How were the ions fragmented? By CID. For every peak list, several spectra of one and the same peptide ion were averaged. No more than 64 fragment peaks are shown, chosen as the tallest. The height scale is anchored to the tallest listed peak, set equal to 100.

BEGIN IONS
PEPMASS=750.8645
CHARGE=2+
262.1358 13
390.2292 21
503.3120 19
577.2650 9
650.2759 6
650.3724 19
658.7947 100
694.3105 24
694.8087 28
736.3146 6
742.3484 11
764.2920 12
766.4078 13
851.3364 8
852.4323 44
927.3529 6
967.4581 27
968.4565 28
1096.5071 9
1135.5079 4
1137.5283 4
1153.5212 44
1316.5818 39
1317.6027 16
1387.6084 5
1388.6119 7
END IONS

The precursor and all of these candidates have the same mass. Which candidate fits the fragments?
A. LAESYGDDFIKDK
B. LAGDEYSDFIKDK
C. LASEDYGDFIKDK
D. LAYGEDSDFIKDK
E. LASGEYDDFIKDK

D
Matched b and y ions: 10 for A, 11 for B, 10 for C, 14 for D and 10 for E.

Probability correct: 99%
Fragment assignments:
262.1358,y2
390.2292,y3
503.3120,y4
577.2650,y10++
650.2759,y11-NH3++
650.3724,y5
658.7947,y11++
694.3105,y12++
694.8087,y12++ M+1
742.3484,precursor-NH3++
851.3364,b8
852.4323,y7
967.4581,y8
968.4565,y8 M+1
1096.5071,y9
1135.5079,y10-H2O
1153.5212,y10
1316.5818,y11
1317.6027,y11 M+1
1387.6084,y12
1388.6119,y12 M+1